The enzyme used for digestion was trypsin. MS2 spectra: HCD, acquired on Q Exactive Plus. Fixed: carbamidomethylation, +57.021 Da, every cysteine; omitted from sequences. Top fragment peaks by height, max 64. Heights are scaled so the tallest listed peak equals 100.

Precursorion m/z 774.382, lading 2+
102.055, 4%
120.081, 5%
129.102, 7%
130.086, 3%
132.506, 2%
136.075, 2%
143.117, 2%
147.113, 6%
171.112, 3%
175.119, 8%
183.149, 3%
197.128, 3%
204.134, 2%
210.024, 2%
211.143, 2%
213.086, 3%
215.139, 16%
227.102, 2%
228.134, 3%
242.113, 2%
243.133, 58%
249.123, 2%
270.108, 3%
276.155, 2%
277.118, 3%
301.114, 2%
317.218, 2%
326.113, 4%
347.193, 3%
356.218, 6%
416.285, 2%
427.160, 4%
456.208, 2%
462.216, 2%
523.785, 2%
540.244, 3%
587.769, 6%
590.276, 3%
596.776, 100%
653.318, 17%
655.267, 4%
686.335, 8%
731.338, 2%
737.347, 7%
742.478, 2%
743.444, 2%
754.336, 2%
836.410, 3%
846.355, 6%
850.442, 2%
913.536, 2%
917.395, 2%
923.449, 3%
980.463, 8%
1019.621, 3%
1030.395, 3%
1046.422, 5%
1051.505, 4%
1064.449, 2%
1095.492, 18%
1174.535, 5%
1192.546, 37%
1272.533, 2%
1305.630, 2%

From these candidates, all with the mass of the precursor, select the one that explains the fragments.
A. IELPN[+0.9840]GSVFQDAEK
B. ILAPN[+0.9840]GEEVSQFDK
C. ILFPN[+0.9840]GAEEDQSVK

A
Match counts for b and y ions: 16 for A, 1 for B and 3 for C.

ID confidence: 99%
Fragment annotation: 102.055 -> immonium E, 120.081 -> immonium F, 129.102 -> y1-H2O, 130.086 -> y1-NH3, 147.113 -> y1, 183.149 -> internal LP-CO, 211.143 -> internal LP, 213.086 -> internal PN[+0.9840], 215.139 -> a2, 243.133 -> b2, 270.108 -> internal PN[+0.9840]G, 276.155 -> y2, 347.193 -> y3, 356.218 -> b3, 456.208 -> internal PN[+0.9840]GSV, 462.216 -> y4, 587.769 -> y11-H2O++, 590.276 -> y5, 596.776 -> y11++, 653.318 -> y12++, 737.347 -> y6, 836.410 -> y7, 923.449 -> y8, 980.463 -> y9, 1095.492 -> y10, 1174.535 -> y11-H2O, 1192.546 -> y11, 1305.630 -> y12